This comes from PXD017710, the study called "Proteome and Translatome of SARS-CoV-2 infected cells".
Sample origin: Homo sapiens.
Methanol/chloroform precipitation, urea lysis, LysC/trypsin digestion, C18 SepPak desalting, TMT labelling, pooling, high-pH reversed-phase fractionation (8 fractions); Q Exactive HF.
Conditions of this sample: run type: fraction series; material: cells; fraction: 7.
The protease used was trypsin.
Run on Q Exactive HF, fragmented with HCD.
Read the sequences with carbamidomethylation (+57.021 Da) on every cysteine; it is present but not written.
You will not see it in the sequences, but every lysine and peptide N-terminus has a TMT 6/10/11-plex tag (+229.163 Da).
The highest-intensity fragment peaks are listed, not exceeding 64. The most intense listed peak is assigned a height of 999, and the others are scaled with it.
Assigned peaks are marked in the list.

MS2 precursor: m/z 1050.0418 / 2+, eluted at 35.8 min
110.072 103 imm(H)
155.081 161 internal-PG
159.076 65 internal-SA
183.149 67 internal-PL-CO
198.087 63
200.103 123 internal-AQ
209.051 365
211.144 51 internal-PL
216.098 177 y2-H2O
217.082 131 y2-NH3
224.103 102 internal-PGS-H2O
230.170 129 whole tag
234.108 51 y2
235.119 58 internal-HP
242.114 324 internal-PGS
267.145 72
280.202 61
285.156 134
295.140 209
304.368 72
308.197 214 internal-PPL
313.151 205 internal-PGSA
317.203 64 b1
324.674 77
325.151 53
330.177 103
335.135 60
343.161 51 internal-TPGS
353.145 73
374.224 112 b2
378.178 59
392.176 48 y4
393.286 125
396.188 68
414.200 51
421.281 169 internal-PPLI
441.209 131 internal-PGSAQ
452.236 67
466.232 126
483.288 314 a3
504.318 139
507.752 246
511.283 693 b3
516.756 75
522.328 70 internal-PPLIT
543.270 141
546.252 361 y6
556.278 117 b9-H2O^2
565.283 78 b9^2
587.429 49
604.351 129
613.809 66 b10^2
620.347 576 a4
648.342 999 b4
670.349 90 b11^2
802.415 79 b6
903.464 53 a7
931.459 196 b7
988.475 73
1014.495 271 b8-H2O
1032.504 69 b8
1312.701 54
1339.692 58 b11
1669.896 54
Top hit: SGHHPGETPPLITPGSAQS
Estimated probability: 0.99
Molecular formula: C88[13C]4H144N25[15N]O30 | Matched intensity: 70% | Bonds covered: 13 of 18 | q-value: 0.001 | From protein: FXYD domain-containing ion transport regulator 3 (FXYD3, Q14802) | Precursor neutral mass: 2098.069 Da | Stretches of unproven order: P5-G6, I12-T13, P14-G15, S16-A17, Q18-S19